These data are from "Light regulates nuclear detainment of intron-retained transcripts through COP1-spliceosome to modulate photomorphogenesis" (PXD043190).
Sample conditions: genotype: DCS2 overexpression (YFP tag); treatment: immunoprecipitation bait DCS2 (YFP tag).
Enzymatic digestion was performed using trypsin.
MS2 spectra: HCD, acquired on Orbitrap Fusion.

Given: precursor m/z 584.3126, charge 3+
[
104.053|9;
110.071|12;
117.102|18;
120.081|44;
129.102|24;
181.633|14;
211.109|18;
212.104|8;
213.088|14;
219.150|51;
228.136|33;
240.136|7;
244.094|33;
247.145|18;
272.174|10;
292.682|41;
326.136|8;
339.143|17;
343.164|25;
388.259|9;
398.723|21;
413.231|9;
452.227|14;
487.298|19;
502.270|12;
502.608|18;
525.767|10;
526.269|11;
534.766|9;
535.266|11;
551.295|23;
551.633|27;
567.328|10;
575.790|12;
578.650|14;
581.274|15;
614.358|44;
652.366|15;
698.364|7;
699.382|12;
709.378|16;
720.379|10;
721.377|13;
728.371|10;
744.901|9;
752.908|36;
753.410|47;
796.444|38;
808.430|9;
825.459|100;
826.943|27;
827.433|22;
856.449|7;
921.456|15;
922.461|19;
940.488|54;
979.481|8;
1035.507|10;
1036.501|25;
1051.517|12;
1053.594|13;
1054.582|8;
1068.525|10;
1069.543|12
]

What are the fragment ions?
| m/z | ion |
|---|---|
| 272.174 | y2 +PR |
| 487.298 | y4 +SK |
| 292.682 | y5++ +P |
| 699.382 | y6 +D |
| 796.444 | y7 +P |
| 398.723 | y7++ |
| 1053.594 | y9 +EK |
| 652.366 | y11++ +HL |
| 709.378 | y12++ +N |
| 752.908 | y13++ +S |
| 502.270 | y13+++ |
| 551.295 | y14+++ +F |
| 247.145 | b2 +VF |
| 698.364 | b6 |
| 567.328 | y5-NH3 |
| 575.790 | b10-NH3++ |
| 219.150 | a2 |
| 578.650 | prec-NH3+++ |
| 339.143 | internal-SNH |
| 452.227 | internal-SNHL |
| 110.071 | immonium H |
| 120.081 | immonium F |
| 502.608 | y13+++ 13C |
| 551.633 | y14+++ 13C |
| 753.410 | y13++ 13C |

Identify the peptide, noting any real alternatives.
{"VFSNHLEKPDPSKPR": "confident"}